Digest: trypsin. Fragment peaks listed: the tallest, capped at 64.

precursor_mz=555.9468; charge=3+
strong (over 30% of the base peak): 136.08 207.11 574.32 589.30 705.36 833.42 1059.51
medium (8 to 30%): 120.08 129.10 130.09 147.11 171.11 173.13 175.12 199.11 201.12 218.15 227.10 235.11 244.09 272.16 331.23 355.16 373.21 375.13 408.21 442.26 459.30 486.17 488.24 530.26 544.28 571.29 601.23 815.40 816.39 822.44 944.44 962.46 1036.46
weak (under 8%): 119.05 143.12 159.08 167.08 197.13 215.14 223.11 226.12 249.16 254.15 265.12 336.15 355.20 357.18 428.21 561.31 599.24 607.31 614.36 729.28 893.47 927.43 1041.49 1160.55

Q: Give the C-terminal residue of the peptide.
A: It is lysine (K).

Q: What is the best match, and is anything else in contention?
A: AYTGLTPEQMDQLAK (prob. 90%)

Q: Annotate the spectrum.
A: 129.10: y1-H2O | 130.09: y1-NH3 | 136.08: Imm-Y | 143.12: internal GL-CO | 147.11: y1 | 159.08: internal TG | 171.11: internal GL | 197.13: internal LT-H2O | 199.11: internal TP | 201.12: y2-NH3 | 207.11: a2 | 215.14: internal LT | 218.15: y2 | 227.10: internal PE | 235.11: b2 | 244.09: internal DQ | 254.15: internal TGL-H2O | 265.12: internal YT | 272.16: internal TGL | 331.23: y3 | 336.15: b3 | 357.18: internal DQL | 373.21: internal TGLT | 408.21: y7-H2O^2 | 428.21: internal DQLA | 442.26: y4-NH3 | 459.30: y4 | 488.24: b5-H2O | 530.26: y9^2 | 574.32: y5 | 589.30: b6-H2O | 601.23: internal PEQMD | 607.31: b6 | 705.36: y6 | 729.28: internal PEQMDQ | 815.40: b8-H2O | 816.39: y7-NH3 | 833.42: b8 | 944.44: b9-NH3 | 962.46: y8 | 1041.49: y9-H2O | 1059.51: y9 | 1160.55: y10